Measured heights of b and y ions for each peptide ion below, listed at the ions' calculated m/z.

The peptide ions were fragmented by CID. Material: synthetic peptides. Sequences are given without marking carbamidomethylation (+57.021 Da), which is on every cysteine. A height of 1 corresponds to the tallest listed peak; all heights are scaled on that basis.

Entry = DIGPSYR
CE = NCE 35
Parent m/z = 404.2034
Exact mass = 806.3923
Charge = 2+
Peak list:
229.118 0.34 (b2)
261.637 0.03 (y4++)
286.140 0.06 (b3)
290.148 0.03 (y5++)
522.267 0.10 (y4)
579.289 1.00 (y5)

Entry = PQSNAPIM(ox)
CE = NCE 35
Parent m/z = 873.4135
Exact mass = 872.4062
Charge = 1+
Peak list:
279.137 0.03 (y2)
313.151 0.10 (b3)
376.190 0.99 (y3)
427.194 0.09 (b4)
447.227 0.32 (y4)
498.231 1.00 (b5)
561.270 0.06 (y5)
595.283 0.07 (b6)
648.302 0.26 (y6)
708.367 0.41 (b7)
776.361 0.03 (y7)

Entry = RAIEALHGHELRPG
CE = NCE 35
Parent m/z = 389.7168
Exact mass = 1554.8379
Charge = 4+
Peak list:
171.118 0.02 (b3++)
173.092 0.15 (y2)
221.642 0.02 (y4++)
228.146 0.11 (b2)
235.640 0.04 (b4++)
255.805 0.05 (y7+++)
271.158 0.06 (b5++)
283.496 0.01 (b8+++)
286.164 0.02 (y5++)
301.491 0.46 (y8+++)
327.700 0.05 (b6++)
329.193 0.44 (y3)
339.186 0.23 (y9+++)
341.230 0.43 (b3)
354.693 0.19 (y6++)
362.865 0.68 (y10+++)
372.197 0.31 (b10+++)
383.204 0.41 (y7++)
396.230 0.03 (b7++)
405.879 0.02 (y11+++)
409.891 0.04 (b11+++)
424.741 0.08 (b8++)
442.277 0.34 (y4)
443.574 0.15 (y12+++)
451.733 1.00 (y8++)
461.925 0.14 (b12+++)
467.253 0.07 (y13+++)
470.272 0.54 (b4)
493.270 0.49 (b9++)
494.276 0.08 (b13+++)
508.275 0.36 (y9++)
541.309 0.50 (b5)
543.794 0.52 (y10++)
557.791 0.06 (b10++)
571.320 0.16 (y5)
608.315 0.15 (y11++)
654.393 0.14 (b6)
664.857 0.02 (y12++)
708.379 0.08 (y6)
765.400 0.07 (y7)
791.452 0.02 (b7)
848.474 0.02 (b8)

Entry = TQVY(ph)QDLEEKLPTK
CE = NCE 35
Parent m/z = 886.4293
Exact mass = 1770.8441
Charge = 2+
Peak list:
248.160 0.01 (y2)
329.182 0.11 (b3)
345.213 0.94 (y3)
422.742 0.02 (y7++)
458.297 0.43 (y4)
536.798 0.03 (y9++)
572.212 0.20 (b4)
586.392 0.46 (y5)
600.827 0.01 (y10++)
657.784 0.02 (b10++)
700.270 0.11 (b5)
714.326 0.05 (b11++)
715.435 0.56 (y6)
722.342 0.28 (y11++)
762.853 0.13 (b12++)
771.876 0.86 (y12++)
813.377 0.06 (b13++)
815.297 0.37 (b6)
844.477 0.50 (y7)
928.381 0.14 (b7)
957.562 0.57 (y8)
1057.424 0.25 (b8)
1072.589 0.47 (y9)
1186.466 0.30 (b9)
1200.647 0.37 (y10)
1314.561 0.29 (b10)
1427.645 1.00 (b11)
1443.677 0.44 (y11)
1524.698 0.06 (b12)
1542.745 0.26 (y12)
1625.746 0.05 (b13)

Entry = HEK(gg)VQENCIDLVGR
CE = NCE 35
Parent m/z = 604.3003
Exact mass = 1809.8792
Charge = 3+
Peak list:
175.119 0.01 (y1)
232.140 0.13 (y2)
267.109 0.04 (b2)
331.209 0.15 (y3)
368.690 0.03 (b5++)
416.721 0.08 (y7++)
433.212 0.06 (b6++)
444.293 0.20 (y4)
473.742 0.07 (y8++)
490.233 0.11 (b7++)
509.247 0.05 (b3)
538.264 0.03 (y9++)
559.320 1.00 (y5)
570.249 0.42 (b8++)
608.315 0.03 (b4)
626.791 0.13 (b9++)
672.404 0.48 (y6)
684.304 0.13 (b10++)
736.374 0.10 (b5)
740.846 0.08 (b11++)
772.896 0.08 (y12++)
790.380 0.07 (b12++)
818.891 0.01 (b13++)
832.435 0.23 (y7)
837.417 0.04 (y13++)
865.416 0.09 (b6)
946.477 0.10 (y8)
979.459 0.05 (b7)
1075.520 0.04 (y9)

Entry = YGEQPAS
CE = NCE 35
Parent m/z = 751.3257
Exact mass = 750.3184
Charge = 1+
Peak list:
221.092 0.03 (b2)
274.140 0.06 (y3)
350.135 0.09 (b3)
402.198 0.03 (y4)
478.193 1.00 (b4)
531.241 0.02 (y5)
575.246 0.09 (b5)
646.283 0.50 (b6)